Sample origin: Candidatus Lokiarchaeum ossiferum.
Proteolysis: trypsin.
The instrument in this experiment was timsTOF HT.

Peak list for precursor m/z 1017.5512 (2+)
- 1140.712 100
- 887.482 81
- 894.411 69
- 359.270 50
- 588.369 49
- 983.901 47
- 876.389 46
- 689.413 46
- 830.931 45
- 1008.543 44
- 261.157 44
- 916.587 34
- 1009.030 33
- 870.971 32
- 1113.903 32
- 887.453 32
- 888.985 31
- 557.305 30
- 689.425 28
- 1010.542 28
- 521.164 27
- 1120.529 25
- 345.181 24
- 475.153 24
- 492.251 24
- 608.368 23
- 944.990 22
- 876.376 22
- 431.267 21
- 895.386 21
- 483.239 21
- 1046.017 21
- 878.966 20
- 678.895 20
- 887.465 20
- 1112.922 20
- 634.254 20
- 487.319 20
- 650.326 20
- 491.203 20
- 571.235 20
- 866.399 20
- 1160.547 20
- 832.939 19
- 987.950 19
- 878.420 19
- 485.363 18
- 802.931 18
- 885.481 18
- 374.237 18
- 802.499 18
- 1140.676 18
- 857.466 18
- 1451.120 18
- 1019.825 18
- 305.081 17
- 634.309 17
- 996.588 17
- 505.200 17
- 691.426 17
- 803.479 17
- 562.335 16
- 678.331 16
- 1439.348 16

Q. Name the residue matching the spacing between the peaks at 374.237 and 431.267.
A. The gap comes to 57.030. The residue that fits is glycine (G), residue mass 57.021.

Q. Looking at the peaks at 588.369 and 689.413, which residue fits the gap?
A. Gap: 101.044 | Match: threonine (T) | Residue mass: 101.048

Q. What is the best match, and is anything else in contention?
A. IFIGSGCSEPQILTTQLVK
Chance of being right: 99%

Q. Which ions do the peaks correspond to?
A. b_2+ 261.157; y_3+ 359.270; b_3+ 374.237; b_4+ 431.267; y_4+ 487.319; b_6-H2O+ 557.305; y_10-NH3++ 562.335; y_5+ 588.369; b_7+ 678.331; y_12++ 678.895; y_6+ 689.413; y_7+ 802.499; y_16++ 830.931; b_9-H2O+ 876.389; y_17-NH3++ 878.966; y_17++ 887.482; b_9+ 894.411; prec-H2O++ 1008.543; prec-NH3++ 1009.030; y_10+ 1140.712

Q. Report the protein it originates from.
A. Butyrate:acetyl-CoA coenzyme A-transferase (NEF87_002049, A0ABY6HTJ0), residues 36 to 54.